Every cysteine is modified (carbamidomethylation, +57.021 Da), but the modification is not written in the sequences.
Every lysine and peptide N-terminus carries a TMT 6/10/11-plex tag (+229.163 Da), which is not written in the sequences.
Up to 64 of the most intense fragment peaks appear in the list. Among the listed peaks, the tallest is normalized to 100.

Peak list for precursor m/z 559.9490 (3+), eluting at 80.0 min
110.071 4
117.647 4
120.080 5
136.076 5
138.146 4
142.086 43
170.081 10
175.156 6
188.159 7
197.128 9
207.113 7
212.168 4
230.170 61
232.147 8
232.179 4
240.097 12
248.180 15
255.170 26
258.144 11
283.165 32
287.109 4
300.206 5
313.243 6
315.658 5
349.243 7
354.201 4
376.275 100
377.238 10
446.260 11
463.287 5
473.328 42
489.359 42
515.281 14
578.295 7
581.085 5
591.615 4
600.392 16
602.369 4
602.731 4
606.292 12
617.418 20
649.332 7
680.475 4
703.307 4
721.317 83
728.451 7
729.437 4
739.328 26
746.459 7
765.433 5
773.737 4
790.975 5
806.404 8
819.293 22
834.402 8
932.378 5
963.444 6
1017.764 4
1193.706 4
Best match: FS(+79.97)CDIEQLK
Certainty: very strong
Runners-up: nothing close
PTMs: phosphorylation on S2 | Chemical formula: C65[13C]8H119N14[15N]2O24PS | Precursor error: +0.1 ppm | Backbone bonds with an ion: 6 of 8 | Species: Homo sapiens
Fragment assignments: 120.080 -> immonium F, 230.170 -> cleaved tag, 349.243 -> a1+, 376.275 -> y1+, 377.238 -> b1+, 446.260 -> b2-H3PO4+, 489.359 -> y2+, 600.392 -> y3-NH3+, 606.292 -> b3-H3PO4+, 617.418 -> y3+, 721.317 -> b4-H3PO4+, 728.451 -> y4-H2O+, 729.437 -> y4-NH3+, 746.459 -> y4+, 819.293 -> b4+, 834.402 -> b5-H3PO4+, 932.378 -> b5+, 963.444 -> b6-H3PO4+

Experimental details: Sample from Homo sapiens. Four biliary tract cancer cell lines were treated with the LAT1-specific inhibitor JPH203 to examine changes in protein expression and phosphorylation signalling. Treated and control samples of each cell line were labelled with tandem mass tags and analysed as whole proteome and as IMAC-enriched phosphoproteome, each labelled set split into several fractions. Peptides were produced with trypsin as the protease. Spectra from Q Exactive.